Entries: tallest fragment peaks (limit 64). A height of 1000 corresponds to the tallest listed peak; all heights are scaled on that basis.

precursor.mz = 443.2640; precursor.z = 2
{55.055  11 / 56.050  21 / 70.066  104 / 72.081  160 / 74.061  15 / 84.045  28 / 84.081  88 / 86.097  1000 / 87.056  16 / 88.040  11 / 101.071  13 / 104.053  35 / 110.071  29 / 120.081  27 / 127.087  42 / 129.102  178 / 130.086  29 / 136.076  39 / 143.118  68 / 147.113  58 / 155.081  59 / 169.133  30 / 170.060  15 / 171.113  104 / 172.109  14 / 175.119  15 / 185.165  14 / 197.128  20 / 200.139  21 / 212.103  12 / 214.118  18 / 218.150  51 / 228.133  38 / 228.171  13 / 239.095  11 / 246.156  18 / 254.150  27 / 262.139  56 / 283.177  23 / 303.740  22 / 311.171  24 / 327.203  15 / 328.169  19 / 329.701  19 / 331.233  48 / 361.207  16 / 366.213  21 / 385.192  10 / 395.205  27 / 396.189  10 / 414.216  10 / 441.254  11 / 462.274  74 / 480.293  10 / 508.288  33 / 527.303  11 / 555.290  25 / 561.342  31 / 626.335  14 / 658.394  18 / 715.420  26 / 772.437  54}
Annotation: 147.113 is y1, 218.150 is y2, 331.233 is y3, 462.274 is y4, 561.342 is y5, 658.394 is y6, 329.701 is y6^2, 715.420 is y7, 772.437 is y8, 171.113 is b2, 228.133 is b3, 555.290 is b6, 129.102 is y1-H2O, 130.086 is y1-NH3, 143.118 is a2, 200.139 is a3, 527.303 is a6, 127.087 is internal GP-CO, 155.081 is internal GP, 169.133 is internal PV-CO, 197.128 is internal PV, 212.103 is internal GGP, 254.150 is internal GPV, 311.171 is internal GGPV, 328.169 is internal PVM, 385.192 is internal GPVM, 441.254 is internal PVML, 70.066 is imm P, 72.081 is imm V, 84.081 is imm K-NH3, 86.097 is imm L/I, 104.053 is imm M
Call: LGGPVMLAK, firm
Modifications: none
Chemical formula: C40H72N10O10S
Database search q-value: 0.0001
Observed mass: 884.513 Da

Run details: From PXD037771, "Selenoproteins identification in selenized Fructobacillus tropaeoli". The material is from Fructobacillus tropaeoli. Cell-free extract separated by SEC (Superdex 200) with ICP-MS detection of Se; main peak collected, reduced (DTT), alkylated (iodoacetamide), trypsin digested on filter; nanoLC C18 90 min gradient, Q Exactive HF MS/MS. Experimental condition: strain: CRL 2034; material: cell-free extract; medium: MRSf; time: 24 h growth; extract: size-exclusion chromatography selenium peak fraction, trypsin digest. Proteins were proteolysed with trypsin. Instrument and fragmentation method: Q Exactive HF, HCD.